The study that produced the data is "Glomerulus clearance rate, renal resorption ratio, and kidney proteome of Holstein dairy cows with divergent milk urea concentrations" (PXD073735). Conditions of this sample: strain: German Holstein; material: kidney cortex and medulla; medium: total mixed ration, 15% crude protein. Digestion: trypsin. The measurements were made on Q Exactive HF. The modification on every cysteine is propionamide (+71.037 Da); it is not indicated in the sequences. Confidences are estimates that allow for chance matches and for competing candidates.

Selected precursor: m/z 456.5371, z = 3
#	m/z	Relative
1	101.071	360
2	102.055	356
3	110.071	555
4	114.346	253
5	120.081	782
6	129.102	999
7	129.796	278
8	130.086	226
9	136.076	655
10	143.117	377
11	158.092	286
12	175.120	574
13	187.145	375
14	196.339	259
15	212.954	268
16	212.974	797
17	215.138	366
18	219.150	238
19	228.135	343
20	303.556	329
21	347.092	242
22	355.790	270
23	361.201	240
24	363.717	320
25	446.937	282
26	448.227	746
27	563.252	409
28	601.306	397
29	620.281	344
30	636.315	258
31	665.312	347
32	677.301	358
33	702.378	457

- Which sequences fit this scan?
  LNGYQDGGDSWR
Probability: 0.99

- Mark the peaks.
  448.23: b4 | 136.08: Y immonium | 175.12: y1 | 563.25: y4 | 101.07: Q immonium | 677.30: y6 | 620.28: y5 | 228.14: b2 | 158.09: y1-NH3 | 361.20: y2

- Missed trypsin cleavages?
  None present.

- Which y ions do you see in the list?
  y1, y2, y4, y5 and y6.